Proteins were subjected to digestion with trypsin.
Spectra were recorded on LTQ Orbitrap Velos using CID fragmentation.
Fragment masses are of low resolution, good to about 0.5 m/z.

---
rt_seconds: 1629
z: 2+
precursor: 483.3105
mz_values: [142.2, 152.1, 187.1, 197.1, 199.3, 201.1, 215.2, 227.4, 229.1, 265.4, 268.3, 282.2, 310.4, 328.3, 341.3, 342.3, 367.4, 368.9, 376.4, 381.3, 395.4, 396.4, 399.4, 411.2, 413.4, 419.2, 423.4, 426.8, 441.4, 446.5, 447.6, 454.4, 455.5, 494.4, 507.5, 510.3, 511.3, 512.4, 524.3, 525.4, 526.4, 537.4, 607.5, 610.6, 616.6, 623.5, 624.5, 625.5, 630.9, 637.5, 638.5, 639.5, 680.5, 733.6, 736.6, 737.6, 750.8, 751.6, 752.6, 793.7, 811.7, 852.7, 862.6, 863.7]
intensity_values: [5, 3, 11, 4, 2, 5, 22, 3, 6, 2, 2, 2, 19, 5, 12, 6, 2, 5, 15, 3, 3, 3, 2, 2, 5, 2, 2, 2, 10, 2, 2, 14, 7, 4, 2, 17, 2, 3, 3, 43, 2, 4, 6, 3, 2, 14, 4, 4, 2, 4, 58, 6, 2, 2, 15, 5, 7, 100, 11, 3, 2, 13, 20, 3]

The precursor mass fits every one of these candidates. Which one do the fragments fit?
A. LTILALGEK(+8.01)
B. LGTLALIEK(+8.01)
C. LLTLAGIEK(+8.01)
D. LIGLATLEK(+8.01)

Option A, LTILALGEK(+8.01). Matched b and y ion counts: 15 for A, 4 for B, 10 for C and 5 for D.

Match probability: 99%
Interpreted peaks: 187.1 = a(2) | 197.1 = b(2)-18 | 215.2 = b(2) | 310.4 = b(3)-18 | 328.3 = b(3) | 341.3 = y(3) | 376.4 = y(7)(2+) | 413.4 = a(4) | 423.4 = b(4)-18 | 441.4 = b(4) | 454.4 = y(4) | 494.4 = b(5)-18 | 512.4 = b(5) | 525.4 = y(5) | 526.4 = y(5) M+1 | 607.5 = b(6)-18 | 625.5 = b(6) | 638.5 = y(6) | 639.5 = y(6) M+1 | 751.6 = y(7) | 752.6 = y(7) M+1 | 793.7 = b(8)-18 | 852.7 = y(8)